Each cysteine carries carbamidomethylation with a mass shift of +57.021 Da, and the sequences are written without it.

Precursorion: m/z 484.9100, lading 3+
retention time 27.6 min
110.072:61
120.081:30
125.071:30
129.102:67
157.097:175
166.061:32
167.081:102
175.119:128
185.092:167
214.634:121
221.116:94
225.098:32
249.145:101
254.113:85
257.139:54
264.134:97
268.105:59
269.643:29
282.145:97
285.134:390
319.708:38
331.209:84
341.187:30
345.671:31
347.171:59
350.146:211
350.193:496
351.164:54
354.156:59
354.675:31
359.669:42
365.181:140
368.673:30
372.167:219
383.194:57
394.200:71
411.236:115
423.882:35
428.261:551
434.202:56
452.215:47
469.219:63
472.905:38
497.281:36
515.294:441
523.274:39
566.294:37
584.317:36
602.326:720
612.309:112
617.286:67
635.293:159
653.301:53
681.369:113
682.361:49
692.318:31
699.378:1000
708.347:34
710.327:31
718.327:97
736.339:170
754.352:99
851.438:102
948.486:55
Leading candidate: FHSPPSTPSSPGVR (90%)
Calculated monoisotopic mass: 1451.7157 Da; Cleavages seen: 10 of 13; Taxon: Homo sapiens; Measured neutral mass: 1451.708 Da
Labelled peaks: immonium H 110.072, immonium F 120.081, int. GV-28 129.102, int. GV 157.097, int. SP-18 167.081, y1 175.119, int. SP 185.092, y4^2 214.634, int. HS 225.098, y5-18^2 249.145, a2 257.139, int. SPP-18 264.134, int. SPP 282.145, b2 285.134, y3 331.209, y7-18^2 341.187, y7^2 350.193, b3-18 354.156, b7-18^2 368.673, b3 372.167, int. PPST 383.194, y4-17 411.236, y4 428.261, b4 469.219, y5-18 497.281, y5 515.294, y6-18 584.317, y6 602.326, b6-18 635.293, b6 653.301, y7-18 681.369, y7 699.378, b7-18 736.339, b7 754.352

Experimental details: Biological source: Homo sapiens. The spectra were recorded with HCD fragmentation.